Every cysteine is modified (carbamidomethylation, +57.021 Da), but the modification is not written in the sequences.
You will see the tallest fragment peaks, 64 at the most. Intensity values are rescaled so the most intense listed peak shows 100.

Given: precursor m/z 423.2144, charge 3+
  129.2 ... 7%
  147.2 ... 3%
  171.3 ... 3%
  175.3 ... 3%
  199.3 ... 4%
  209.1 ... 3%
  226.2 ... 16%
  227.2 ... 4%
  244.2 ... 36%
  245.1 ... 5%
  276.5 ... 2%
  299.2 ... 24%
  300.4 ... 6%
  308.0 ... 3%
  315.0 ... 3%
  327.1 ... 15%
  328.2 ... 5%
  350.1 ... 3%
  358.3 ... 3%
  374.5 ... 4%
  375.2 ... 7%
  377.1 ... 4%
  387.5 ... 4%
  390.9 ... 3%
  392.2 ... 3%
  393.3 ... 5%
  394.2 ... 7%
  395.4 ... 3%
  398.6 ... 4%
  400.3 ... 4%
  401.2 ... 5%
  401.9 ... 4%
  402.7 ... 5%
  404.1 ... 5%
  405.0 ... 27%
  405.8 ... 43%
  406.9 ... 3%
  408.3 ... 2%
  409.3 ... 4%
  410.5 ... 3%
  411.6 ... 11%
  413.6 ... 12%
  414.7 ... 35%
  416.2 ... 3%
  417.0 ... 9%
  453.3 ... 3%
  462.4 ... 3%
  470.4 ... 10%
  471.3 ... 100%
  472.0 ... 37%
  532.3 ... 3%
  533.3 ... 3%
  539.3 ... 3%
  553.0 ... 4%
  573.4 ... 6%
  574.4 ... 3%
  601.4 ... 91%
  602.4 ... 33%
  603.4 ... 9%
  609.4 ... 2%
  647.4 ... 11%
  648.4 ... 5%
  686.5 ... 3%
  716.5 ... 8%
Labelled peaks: 147.2 (y1 +K)
Putative peptide: KGAAELQLET[+79.9663]K (weak, 55%); alternatively TPQPPGSNNVEK (very weak, 20%)
Measured neutral mass: 1266.621 Da

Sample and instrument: Taxonomy: Mus musculus. The sample: strain: JAWS II; extract: TiO2 phosphopeptide enrichment. Instrument: LTQ Orbitrap Elite. The fragment scans are low resolution (about ±0.5 m/z).